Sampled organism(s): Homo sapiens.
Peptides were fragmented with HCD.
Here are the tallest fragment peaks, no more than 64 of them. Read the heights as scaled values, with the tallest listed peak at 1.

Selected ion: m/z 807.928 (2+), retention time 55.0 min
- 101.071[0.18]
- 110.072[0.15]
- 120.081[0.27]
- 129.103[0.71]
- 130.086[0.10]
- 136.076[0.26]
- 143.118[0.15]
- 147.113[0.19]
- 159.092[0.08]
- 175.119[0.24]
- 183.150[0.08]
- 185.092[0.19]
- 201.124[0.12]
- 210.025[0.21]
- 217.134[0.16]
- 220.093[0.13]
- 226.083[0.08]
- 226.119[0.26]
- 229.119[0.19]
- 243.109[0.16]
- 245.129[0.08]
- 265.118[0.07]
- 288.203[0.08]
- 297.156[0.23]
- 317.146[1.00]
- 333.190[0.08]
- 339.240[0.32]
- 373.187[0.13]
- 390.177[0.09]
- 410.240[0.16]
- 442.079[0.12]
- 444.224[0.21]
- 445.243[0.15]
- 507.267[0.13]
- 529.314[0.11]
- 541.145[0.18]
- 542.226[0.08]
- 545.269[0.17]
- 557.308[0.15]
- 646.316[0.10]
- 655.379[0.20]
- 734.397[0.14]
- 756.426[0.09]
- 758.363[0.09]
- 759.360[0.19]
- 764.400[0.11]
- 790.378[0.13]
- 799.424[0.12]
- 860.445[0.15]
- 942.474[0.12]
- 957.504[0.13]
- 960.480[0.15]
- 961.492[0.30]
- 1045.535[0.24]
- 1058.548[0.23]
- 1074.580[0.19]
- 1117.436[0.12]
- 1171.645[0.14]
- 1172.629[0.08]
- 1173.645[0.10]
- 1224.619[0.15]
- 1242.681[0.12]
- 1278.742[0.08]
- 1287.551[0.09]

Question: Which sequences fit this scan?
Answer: FPQALTSNTPLKPSN 99%

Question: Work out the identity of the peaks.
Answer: [(220.093, "y(2)"), (317.146, "y(3)"), (445.243, "y(4)"), (655.379, "y(6)"), (756.426, "y(7)"), (957.504, "y(9)"), (1058.548, "y(10)"), (1171.645, "y(11)"), (1242.681, "y(12)"), (734.397, "y(14)^2"), (245.129, "b(2)"), (373.187, "b(3)"), (444.224, "b(4)"), (557.308, "b(5)"), (960.480, "b(9)"), (942.474, "b(9)-18"), (217.134, "a(2)"), (529.314, "a(5)"), (799.424, "precursor-17^2"), (297.156, "int(PQA)"), (339.240, "int(PLK)"), (410.240, "int(PQAL)"), (101.071, "Q immonium"), (120.081, "F immonium")]

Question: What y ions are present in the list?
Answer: y2, y3, y4, y6, y7, y9, y10, y11, y12 and y14.

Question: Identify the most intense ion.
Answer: Identity of m/z 317.146: y(3) - the last 3 residues (PSN), charge 1+.

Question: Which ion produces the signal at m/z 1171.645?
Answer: m/z: 1171.645 | Ion: y(11) | Description: the last 11 residues (LTSNTPLKPSN), charge 1+

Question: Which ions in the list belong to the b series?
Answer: b2, b3, b4, b5 and b9.